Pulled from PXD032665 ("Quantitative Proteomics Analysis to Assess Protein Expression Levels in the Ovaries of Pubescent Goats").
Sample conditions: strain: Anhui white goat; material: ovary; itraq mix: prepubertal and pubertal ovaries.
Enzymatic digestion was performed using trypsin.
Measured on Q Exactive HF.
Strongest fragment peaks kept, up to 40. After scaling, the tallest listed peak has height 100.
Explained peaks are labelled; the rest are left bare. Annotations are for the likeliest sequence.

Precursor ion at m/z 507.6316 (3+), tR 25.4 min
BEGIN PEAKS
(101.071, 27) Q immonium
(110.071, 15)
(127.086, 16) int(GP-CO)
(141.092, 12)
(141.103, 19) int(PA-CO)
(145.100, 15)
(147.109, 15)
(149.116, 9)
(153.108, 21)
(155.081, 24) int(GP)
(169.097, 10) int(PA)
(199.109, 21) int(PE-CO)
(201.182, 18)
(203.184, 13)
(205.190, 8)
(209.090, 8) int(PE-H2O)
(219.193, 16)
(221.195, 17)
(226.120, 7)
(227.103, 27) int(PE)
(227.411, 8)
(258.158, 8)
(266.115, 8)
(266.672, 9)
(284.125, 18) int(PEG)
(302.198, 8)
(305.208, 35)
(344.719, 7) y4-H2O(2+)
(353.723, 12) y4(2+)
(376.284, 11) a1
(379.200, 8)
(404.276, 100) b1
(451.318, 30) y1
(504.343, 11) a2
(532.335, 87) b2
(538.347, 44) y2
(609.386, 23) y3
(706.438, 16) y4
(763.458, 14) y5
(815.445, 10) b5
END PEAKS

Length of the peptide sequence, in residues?
The peptide is 9 residues long.

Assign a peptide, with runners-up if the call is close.
[iTRAQ8plex]-VQPEGPASK[iTRAQ8plex]
Confidence: near certain, 99%

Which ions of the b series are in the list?
b1, b2 and b5.

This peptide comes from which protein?
Erbin (ERBIN, A0A452EL85), residues 1365 to 1373; it is shared, with other genes numbering 8.

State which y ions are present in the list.
y1, y2, y3, y4 and y5.

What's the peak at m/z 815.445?
The peak at m/z 815.445 is b5: the first 5 residues (VQPEG), charge 1+.